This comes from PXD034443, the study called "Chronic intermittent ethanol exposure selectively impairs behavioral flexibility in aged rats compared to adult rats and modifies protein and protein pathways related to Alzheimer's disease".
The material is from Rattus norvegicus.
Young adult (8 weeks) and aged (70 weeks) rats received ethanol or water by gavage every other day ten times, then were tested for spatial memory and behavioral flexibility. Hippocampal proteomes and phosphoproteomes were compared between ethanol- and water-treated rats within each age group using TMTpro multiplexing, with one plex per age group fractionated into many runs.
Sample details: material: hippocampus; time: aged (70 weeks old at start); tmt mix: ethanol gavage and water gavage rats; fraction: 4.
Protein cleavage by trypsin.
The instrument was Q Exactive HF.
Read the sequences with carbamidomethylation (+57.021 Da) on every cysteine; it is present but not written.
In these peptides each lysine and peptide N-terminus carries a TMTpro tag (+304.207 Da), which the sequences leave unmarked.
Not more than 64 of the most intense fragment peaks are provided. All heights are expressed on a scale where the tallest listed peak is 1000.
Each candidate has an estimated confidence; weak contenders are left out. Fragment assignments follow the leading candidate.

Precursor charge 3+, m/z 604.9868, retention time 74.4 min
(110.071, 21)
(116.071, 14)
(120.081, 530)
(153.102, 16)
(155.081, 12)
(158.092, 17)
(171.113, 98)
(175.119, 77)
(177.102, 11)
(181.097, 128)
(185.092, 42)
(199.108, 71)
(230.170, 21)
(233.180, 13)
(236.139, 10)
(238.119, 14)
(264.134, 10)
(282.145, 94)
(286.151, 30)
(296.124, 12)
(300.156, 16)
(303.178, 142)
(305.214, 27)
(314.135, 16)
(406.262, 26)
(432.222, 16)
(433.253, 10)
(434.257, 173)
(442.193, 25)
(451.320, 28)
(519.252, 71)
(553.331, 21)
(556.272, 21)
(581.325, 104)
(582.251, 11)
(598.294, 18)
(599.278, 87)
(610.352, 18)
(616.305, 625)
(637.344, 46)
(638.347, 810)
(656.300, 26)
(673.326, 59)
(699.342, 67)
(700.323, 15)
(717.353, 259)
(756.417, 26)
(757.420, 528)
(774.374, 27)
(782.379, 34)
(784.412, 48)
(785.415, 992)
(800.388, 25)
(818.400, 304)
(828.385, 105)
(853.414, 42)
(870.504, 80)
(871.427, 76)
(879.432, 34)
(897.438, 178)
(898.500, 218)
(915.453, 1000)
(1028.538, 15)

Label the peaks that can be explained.
915.453 is y8, 785.415 is b4, 638.347 is b3, 616.305 is y5, 120.081 is Imm-F, 757.420 is a4, 818.400 is y7, 717.353 is y6, 898.500 is b5, 897.438 is y8-H2O, 434.257 is b1, 303.178 is y2, 181.097 is internal PT-H2O, 581.325 is b2, 171.113 is internal PT-CO, 282.145 is internal PTT-H2O, 599.278 is y5-NH3, 870.504 is a5, 175.119 is y1, 199.108 is internal PT, 519.252 is y4, 699.342 is y6-H2O, 185.092 is internal PS, 286.151 is y2-NH3, 305.214 is intact tag, 406.262 is a1, 442.193 is internal PSEQ, 800.388 is y7-H2O, 553.331 is a2, 598.294 is y5-H2O, 610.352 is a3, 158.092 is y1-NH3, 432.222 is y3, 300.156 is internal PTT, 314.135 is internal PSE, 1028.538 is y9, 700.323 is y6-NH3, 296.124 is internal PSE-H2O

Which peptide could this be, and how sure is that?
EFGFLPTTPSEQR 99%

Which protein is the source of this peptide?
Syntaxin-7 (Stx7, O70257), residues 72 to 84.

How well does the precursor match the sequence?
The theoretical value, m/z 604.9866, yields a relative error of +0.4 ppm.